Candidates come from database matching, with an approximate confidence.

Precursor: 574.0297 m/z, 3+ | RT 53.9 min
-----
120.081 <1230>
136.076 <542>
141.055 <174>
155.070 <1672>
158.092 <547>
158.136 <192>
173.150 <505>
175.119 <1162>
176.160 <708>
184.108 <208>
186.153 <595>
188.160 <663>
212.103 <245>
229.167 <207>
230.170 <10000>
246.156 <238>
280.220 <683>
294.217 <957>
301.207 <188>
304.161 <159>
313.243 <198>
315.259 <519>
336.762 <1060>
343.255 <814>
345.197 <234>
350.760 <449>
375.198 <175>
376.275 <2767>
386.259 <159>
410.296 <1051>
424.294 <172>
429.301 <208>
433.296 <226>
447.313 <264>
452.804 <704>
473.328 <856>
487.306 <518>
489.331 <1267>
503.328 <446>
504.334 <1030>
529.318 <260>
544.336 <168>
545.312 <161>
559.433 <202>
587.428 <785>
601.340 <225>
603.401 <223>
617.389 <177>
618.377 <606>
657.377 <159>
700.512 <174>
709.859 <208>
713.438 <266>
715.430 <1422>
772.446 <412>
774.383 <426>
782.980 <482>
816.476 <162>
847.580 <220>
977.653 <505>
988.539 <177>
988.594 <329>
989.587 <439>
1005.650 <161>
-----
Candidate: (tmt)-K(tmt)LFGTPNQK(tmt) (prob. 0.99)
Calculated monoisotopic mass: 1719.0652 Da
Precursor mass error: +1.2 ppm
Protein's organism: Mus musculus
Order not fixed by the main ion series: none
Assignments: 120.081 (Imm-F); 230.170 (intact tag); 294.217 (b_1(2+)); 350.760 (b_2(2+)); 376.275 (y_1); 424.294 (b_3(2+)); 452.804 (b_4(2+)); 487.306 (y_2-NH3); 503.328 (b_5(2+)); 504.334 (y_2); 559.433 (a_1); 587.428 (b_1); 618.377 (y_3); 700.512 (b_2); 715.430 (y_4); 816.476 (y_5); 847.580 (b_3); 977.653 (a_5); 1005.650 (b_5)

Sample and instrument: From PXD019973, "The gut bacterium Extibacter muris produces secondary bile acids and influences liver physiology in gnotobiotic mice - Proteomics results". Species: Mus musculus. Mice were colonized from birth with the minimal microbiota Oligo-MM with or without Extibacter muris and fed a low-fat or high-fat diet for eight weeks. Liver proteomes were measured by TMT-labelled untargeted proteomics to assess the effect of E. muris colonization. Sample conditions: material: liver. Protein cleavage by trypsin. The instrument was Q Exactive HF.